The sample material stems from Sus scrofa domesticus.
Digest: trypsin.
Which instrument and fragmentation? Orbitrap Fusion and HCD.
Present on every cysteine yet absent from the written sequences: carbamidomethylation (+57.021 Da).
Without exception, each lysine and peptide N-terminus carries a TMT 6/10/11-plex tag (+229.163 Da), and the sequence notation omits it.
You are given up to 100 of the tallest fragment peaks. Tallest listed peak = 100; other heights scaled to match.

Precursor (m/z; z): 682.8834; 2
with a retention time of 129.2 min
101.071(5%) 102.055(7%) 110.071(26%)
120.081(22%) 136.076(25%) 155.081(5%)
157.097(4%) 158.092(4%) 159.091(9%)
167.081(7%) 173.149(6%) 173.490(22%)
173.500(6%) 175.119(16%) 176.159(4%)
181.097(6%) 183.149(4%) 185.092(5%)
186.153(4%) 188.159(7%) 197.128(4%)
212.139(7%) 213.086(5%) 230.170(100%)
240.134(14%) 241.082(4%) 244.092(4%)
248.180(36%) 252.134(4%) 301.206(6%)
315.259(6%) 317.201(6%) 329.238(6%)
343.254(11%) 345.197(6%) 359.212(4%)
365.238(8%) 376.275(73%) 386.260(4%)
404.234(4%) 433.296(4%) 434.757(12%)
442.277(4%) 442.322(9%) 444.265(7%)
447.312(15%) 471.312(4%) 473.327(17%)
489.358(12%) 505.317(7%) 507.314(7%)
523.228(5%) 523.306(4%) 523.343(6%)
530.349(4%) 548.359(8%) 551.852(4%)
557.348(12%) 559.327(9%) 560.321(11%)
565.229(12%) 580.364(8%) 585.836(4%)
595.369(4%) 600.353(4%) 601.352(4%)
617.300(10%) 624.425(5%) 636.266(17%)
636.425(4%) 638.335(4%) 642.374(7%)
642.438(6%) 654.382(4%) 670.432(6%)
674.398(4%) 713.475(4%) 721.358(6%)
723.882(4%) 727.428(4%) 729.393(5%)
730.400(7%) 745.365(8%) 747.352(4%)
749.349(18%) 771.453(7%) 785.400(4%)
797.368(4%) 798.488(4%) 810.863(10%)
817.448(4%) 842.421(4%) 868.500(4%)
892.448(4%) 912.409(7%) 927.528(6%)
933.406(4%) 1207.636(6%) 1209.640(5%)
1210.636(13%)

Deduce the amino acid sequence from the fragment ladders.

Precursor neutral mass is 1363.752 Da (m/z 682.8834, charge state 2+).

Starting from water plus a proton (19.018), the y series reads from the C-terminus:
y1 376.275: +357.257 = K(+229.16)
y2 523.343: +147.068 = F
y3 580.364: +57.021 = G
y4 727.428: +147.064 = F
From the final y ion to the full peptide (MH+): 637.33 = a gap of unknown composition

b series from the N-terminal end, starting value H+ (1.007):
b1 317.201: +316.194 = S with the terminal +229.16
b2 404.234: +87.033 = S
b4 638.335: +234.101 = a gap that could be A + Y, or F + S, or H + P
b5 785.400: +147.065 = F
b6 842.421: +57.021 = G
From the last b ion to the whole peptide (MH+ - H2O): 504.33 = a gap that could be F + K(+229.16)

So far the sequence reads SS{234.101}FGFK, with masses in place of the unread parts.

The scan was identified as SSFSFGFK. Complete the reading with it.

Gap 234.101 -> FS (234.100)
Its calculated mass is 1363.754 Da, and the precursor gives 1363.752.

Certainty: almost certain
Fragment annotation: 230.170 intact tag, 376.275 y1, 120.081 immonium F, 580.364 y3, 523.343 y2, 317.201 b1, 638.335 b4, 842.421 b6, 404.234 b2, 523.306 a3, 727.428 y4, 785.400 b5